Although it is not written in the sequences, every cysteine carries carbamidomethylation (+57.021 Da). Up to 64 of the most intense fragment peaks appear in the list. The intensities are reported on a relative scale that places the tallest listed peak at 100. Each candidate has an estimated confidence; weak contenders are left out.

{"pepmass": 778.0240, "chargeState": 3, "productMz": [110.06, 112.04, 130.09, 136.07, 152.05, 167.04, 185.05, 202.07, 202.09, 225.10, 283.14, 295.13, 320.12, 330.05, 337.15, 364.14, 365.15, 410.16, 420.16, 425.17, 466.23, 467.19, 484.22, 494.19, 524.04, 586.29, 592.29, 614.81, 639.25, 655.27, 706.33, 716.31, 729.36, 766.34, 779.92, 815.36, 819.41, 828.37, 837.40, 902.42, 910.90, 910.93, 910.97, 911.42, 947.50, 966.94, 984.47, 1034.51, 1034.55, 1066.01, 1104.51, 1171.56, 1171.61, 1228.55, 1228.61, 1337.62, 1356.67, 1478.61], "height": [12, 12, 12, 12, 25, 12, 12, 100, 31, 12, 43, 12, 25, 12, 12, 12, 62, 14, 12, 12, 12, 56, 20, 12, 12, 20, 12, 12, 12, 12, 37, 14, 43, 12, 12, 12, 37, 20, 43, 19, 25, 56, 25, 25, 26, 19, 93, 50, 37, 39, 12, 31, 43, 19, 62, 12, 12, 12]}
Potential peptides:
#1 SNYFFDTTQGHSQINGCTVR [99%]
Mods: only the fixed ones | Elemental formula: C99H146N30O34S | Intensity explained: 44% | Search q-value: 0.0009 | Residues whose order the peaks leave open: S1-N2, D6-T7, S12-Q13, G16-R20
Peak assignments: 337.15 is a_3 | 365.15 is b_3 | 586.29 is y_10++ | 592.29 is y_5 | 614.81 is y_11++ | 706.33 is y_6 | 729.36 is y_13++ | 819.41 is y_7 | 828.37 is y_15-H2O++ | 837.40 is y_15++ | 902.42 is y_16-NH3++ | 910.93 is y_16++ | 984.47 is y_17++ | 1034.51 is y_9 | 1066.01 is y_18++ | 1171.56 is y_10 | 1228.61 is y_11 | 1356.67 is y_12

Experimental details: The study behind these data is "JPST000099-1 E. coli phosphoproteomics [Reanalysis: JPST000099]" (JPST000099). The sample material stems from Escherichia coli. Conditions of this sample: extract: phosphopeptide enrichment. Proteins were digested with trypsin. The spectra were recorded on TripleTOF 5600.